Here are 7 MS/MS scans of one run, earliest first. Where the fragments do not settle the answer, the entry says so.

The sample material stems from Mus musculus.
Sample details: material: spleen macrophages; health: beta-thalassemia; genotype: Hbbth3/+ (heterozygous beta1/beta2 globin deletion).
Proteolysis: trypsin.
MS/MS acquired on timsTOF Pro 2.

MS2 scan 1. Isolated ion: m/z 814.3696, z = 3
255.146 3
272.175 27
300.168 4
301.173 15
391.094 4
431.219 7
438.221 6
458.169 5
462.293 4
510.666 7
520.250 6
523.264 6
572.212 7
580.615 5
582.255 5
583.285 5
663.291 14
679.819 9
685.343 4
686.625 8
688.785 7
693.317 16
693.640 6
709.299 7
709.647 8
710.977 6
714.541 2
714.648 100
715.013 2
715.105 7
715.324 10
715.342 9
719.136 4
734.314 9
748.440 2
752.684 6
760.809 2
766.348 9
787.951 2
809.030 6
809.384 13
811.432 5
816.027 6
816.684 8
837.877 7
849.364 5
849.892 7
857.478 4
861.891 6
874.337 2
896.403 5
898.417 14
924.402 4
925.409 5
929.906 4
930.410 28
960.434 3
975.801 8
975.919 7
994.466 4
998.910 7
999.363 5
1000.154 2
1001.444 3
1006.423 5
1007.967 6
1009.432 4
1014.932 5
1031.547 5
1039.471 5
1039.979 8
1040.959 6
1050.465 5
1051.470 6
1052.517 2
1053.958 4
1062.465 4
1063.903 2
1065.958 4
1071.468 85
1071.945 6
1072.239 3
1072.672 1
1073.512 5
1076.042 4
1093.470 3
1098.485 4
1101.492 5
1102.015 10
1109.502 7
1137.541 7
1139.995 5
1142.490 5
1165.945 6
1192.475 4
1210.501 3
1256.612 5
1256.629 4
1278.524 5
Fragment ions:
929.906  y15²⁺
1071.468  y18²⁺ +PGE
714.648  y18³⁺
300.168  b2 +WL
583.285  b5 +PGE
837.877  b14²⁺
1006.423  y8-H2O
582.255  y9-NH3²⁺
760.809  y12-NH3²⁺
1039.471  y18-CH4SO²⁺
1062.465  y18-H2O²⁺
1065.958  b18-NH3²⁺
272.175  a2
1039.979  y18-CH4SO²⁺ iso1
Peptide: WLPGEPSHENNRQEDC(+57.02)VVM(+15.99)K - tentative, 60%

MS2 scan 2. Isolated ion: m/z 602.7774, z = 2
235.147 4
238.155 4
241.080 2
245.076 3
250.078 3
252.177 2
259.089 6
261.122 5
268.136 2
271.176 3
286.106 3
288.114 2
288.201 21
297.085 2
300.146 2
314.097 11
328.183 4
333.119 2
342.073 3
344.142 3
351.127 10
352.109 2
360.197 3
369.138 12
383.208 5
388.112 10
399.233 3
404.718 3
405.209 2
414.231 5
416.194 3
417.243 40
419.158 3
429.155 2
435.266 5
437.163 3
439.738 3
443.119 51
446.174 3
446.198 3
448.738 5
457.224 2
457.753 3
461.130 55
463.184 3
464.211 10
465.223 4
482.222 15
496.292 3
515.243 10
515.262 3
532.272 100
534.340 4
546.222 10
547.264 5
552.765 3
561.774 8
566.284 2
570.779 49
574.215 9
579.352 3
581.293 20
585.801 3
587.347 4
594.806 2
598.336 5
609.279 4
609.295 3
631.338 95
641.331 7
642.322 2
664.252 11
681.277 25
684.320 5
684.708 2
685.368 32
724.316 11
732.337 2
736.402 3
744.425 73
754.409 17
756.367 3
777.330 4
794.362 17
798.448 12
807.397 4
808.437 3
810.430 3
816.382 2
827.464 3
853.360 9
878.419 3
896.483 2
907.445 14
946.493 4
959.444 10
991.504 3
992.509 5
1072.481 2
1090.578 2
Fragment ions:
288.201  y2 +LR
417.243  y3 +E
532.272  y4 +D
631.338  y5 +V
744.425  y6 +L
547.264  y9²⁺ +DSM(+15.99)
314.097  b3 +(-17.03)-QDS
461.130  b4 +M(+15.99)
574.215  b5 +L
271.176  y2-NH3
399.233  y3-H2O
515.243  y4-NH3
827.464  y7-CH4SO
515.262  y9-CH4SO²⁺
443.119  b4-H2O
724.316  b7-CH4SO
286.106  a3
546.222  a5
570.779  p-CH4SO²⁺
245.076  int DE
328.183  int LVD
344.142  int VDE
457.224  int LVDE
463.184  int DSM(+15.99)L
Peptide: (-17.03)-QDSM(+15.99)LVDELR - firm, 99%
Matched intensity: 57%; Protein: Eosinophil peroxidase (Epx, P49290)

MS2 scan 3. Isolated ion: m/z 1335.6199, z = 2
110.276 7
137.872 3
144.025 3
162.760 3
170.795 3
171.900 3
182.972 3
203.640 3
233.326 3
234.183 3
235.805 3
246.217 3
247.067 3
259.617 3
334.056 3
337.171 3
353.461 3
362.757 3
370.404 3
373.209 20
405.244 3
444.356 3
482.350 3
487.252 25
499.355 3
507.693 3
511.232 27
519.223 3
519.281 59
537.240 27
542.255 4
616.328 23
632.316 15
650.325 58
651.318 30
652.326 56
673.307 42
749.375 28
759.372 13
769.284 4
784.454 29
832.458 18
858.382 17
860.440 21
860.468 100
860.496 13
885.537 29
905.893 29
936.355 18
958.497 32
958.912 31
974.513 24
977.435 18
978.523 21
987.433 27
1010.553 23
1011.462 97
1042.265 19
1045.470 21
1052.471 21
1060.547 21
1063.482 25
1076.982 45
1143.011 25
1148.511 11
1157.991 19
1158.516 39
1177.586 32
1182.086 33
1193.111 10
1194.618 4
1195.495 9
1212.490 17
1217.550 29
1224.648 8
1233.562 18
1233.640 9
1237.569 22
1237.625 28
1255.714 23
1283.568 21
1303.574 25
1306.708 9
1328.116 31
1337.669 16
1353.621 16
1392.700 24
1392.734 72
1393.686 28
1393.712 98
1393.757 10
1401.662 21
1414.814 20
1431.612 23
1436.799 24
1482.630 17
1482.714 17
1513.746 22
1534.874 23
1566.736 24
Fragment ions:
373.209  y3 +EPK
673.307  y6 +GNE
858.382  y8 +NA
987.433  y9 +E
1158.516  y11 +NG
905.893  y17²⁺
1157.991  y21²⁺
519.281  b4
650.325  b5 +M
860.468  b7 +PL
632.316  b5-H2O
537.240  int LEYM
Peptide: LLEYMPLPPEEAENGENAGNEEPK - good, 90%
Matched intensity: 22%; Protein: Apoptosis inhibitor 5 (Api5, O35841)

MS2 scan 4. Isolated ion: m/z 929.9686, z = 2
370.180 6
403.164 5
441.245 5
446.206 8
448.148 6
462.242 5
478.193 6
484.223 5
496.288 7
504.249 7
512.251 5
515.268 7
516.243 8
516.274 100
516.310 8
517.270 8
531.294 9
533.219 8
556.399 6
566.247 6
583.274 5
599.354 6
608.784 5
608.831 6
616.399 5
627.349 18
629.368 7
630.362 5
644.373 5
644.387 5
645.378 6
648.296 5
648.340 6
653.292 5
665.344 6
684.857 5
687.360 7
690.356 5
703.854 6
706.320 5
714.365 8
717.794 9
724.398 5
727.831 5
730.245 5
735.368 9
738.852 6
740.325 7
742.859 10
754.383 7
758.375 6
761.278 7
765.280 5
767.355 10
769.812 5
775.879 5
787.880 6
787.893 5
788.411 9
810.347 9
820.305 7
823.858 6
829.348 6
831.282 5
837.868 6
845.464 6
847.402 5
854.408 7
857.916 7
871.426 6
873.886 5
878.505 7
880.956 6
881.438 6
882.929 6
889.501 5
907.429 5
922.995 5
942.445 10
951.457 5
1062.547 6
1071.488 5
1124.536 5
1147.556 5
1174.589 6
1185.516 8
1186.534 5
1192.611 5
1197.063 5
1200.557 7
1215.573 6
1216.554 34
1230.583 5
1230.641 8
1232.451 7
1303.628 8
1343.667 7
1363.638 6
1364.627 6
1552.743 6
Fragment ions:
516.274  y5
629.368  y6 +L
1363.638  y12
496.288  b4
854.408  b7 +DQD
1230.583  b10 +TQF
1343.667  b11 +L
871.426  y15-H2O²⁺
Peptide: VPIWDQDTQFLPGSQK - good, 90%
Matched intensity: 19%; Protein: WD repeat-containing protein 74 (Wdr74, Q8VCG3)

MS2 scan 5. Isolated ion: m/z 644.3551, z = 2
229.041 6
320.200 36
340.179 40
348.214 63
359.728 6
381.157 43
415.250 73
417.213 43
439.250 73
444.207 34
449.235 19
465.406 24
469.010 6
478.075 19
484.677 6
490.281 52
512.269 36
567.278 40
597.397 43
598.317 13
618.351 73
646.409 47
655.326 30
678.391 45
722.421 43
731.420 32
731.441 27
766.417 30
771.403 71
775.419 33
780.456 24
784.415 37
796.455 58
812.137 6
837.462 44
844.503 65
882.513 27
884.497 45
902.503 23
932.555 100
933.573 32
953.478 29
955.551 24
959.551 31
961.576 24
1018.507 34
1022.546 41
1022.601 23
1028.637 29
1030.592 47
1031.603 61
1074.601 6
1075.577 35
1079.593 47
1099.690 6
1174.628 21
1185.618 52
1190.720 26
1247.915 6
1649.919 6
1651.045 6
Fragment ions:
490.281  y4
731.420  y6 +LQ
844.503  y7 +L
1174.628  y10 +TDN
444.207  b4
Peptide: ITDNLLQLMAR - good, 90%
Matched intensity: 10%; Protein: Vacuolar fusion protein MON1 homolog A (Mon1a, Q6PDG8)

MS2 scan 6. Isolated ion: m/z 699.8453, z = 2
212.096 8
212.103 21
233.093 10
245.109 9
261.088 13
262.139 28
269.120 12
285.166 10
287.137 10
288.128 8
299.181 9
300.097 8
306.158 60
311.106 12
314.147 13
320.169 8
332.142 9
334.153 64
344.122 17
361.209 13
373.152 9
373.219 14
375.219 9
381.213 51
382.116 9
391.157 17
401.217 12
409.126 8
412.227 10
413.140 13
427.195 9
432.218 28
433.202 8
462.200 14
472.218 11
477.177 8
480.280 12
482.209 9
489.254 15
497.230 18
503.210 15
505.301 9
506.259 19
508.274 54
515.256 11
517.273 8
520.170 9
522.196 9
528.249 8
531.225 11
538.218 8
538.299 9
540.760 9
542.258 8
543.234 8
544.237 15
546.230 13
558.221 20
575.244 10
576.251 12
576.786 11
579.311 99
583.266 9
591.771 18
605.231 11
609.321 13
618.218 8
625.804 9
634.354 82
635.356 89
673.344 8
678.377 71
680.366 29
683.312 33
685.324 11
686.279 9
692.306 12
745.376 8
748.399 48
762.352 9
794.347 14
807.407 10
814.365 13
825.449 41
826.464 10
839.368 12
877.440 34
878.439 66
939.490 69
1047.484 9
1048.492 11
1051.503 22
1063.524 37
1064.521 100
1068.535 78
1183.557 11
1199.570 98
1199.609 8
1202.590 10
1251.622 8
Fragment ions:
306.158  y2 +MR
877.440  y9
517.273  y10²⁺ +R
212.103  b3 +GPG
269.120  b4 +G
579.311  b7 +PRG
Peptide: GPGGPRGIVGGGMMR - good, 90%
Matched intensity: 11%; Protein: Ras GTPase-activating protein-binding protein 2 (G3bp2, P97379)
Probable co-eluting peptide: FWWENPGVFSK (2+), giving b2 334.153, y3 381.213, y4 480.280, y6 634.354, y7 748.399, y9 1063.524

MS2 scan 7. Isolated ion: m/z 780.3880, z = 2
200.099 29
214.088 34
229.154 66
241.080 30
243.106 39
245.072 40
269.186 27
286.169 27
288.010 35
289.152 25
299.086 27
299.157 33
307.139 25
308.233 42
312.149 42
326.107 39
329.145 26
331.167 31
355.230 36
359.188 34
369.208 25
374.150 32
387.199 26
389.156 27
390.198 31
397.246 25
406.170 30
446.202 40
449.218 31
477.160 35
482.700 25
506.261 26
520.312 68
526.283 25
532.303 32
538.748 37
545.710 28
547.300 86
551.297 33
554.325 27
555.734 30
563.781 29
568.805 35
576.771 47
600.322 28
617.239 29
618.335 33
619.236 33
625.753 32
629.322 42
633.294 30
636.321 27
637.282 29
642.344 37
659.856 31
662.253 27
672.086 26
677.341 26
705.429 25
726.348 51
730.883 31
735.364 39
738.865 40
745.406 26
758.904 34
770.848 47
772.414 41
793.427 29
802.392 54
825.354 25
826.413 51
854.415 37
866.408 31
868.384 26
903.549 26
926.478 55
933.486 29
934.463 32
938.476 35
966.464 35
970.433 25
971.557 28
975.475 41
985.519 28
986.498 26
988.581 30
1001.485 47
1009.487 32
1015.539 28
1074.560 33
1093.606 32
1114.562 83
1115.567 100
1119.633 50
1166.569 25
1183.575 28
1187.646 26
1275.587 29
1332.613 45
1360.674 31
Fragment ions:
229.154  y2 +PL
446.202  y4 +C(+57.02)G
1360.674  y11
200.099  b2 +AQ
329.145  b3 +E
726.348  b6 +FIH
854.415  b7 +Q
1001.485  b8 +F
1114.562  b9 +L
826.413  a7
1115.567  b9 iso1
Peptide: AQEFIHQFLC(+57.02)GPL - good, 90%
Matched intensity: 16%; Protein: Type II inositol 1,4,5-trisphosphate 5-phosphatase (Inpp5b, Q8K337)